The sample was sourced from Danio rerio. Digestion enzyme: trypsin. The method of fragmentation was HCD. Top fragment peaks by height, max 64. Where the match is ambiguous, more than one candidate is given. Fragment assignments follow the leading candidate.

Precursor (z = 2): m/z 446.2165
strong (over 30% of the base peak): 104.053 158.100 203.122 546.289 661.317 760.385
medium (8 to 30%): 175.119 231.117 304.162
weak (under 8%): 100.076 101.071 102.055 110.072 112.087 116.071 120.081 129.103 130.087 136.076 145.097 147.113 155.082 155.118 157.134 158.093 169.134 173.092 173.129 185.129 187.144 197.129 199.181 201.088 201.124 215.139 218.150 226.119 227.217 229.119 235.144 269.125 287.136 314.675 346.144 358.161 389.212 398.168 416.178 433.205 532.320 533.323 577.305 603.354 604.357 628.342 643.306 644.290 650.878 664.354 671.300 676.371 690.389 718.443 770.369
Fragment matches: 175.119 = y1 +R, 304.162 = y2 +E, 433.205 = y3 +E, 546.289 = y4 +L, 661.317 = y5 +D, 760.385 = y6 +V, 231.117 = b2 +MV, 346.144 = b3 +D, 158.093 = y1-NH3, 287.136 = y2-NH3, 416.178 = y3-NH3, 643.306 = y5-H2O, 644.290 = y5-NH3, 203.122 = a2, 201.124 = internal-DL-CO, 229.119 = internal-DL, 358.161 = internal-DLE, 102.055 = immonium E, 104.053 = immonium M, 112.087 = immonium R-NH3
Best match: MVDLEER
ID confidence: 0.99
Chemical formula: C36H62N10O14S | Calculated monoisotopic mass: 890.4168 Da | Mass error: +1.9 ppm | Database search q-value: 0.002 | Protein match: Myosin-10 isoform X1 (myh10, A0A8M3BA62) | Position in protein: 1077-1083 | Taxon: Danio rerio | Measured neutral mass: 890.418 Da | Residues the ladder does not order: none